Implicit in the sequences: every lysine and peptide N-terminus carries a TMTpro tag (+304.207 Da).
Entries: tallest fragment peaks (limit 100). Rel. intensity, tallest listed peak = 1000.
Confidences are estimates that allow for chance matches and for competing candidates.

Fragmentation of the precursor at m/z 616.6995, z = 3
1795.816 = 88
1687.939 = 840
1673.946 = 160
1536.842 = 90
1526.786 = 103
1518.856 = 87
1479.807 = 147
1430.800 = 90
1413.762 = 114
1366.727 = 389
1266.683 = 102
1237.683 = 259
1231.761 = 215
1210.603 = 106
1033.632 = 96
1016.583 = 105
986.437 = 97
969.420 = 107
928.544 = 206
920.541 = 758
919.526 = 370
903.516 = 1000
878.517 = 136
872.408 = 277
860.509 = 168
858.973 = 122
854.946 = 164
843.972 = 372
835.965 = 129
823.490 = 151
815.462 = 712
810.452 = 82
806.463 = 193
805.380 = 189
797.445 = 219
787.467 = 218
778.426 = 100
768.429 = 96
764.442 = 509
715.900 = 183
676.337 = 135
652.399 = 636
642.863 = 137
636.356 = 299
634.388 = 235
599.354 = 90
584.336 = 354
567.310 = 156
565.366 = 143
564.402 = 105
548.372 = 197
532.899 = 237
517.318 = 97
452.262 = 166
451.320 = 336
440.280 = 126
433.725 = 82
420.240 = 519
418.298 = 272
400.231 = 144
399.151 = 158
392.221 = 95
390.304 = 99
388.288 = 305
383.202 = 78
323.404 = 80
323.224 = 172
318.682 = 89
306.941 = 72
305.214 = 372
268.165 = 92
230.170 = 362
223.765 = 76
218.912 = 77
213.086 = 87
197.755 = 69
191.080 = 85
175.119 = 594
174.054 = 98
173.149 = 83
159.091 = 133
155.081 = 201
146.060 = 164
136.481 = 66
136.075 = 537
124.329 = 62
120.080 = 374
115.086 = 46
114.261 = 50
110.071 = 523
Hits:
#1 LFSYIPGLPRPQR [0.99]
Modified residues: only the fixed ones
Molecular formula: C81[13C]7H139N21[15N]2O20
Explained intensity: 44%
Backbone bonds with an ion: 8 of 12
Protein: CEA cell adhesion molecule 19 (Ceacam19, Q3TQ88)
Taxon: Mus musculus
Residues the ladder does not order: G7-R10, P11-Q12
Explained peaks:
* 175.119 = y1
* 400.231 = y3
* 823.490 = y7
* 920.541 = y8
* 1033.632 = y9
* 517.318 = y9++
* 1430.800 = y12
* 715.900 = y12++
* 418.298 = b1
* 565.366 = b2
* 652.399 = b3
* 815.462 = b4
* 928.544 = b5
* 383.202 = y3-NH3
* 636.356 = y5-NH3
* 318.682 = y5-NH3++
* 806.463 = y7-NH3
* 903.516 = y8-NH3
* 452.262 = y8-NH3++
* 1266.683 = y11-NH3
* 1413.762 = y12-NH3
* 634.388 = b3-H2O
* 797.445 = b4-H2O
* 390.304 = a1
* 787.467 = a4
* 155.081 = internal PG
* 268.165 = internal IPG
* 120.080 = Imm-F
* 136.075 = Imm-Y
* 305.214 = tag ion

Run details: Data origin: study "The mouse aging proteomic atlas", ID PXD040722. The sample originates from Mus musculus. The protease here was trypsin. Acquisition was done on Orbitrap Fusion Lumos.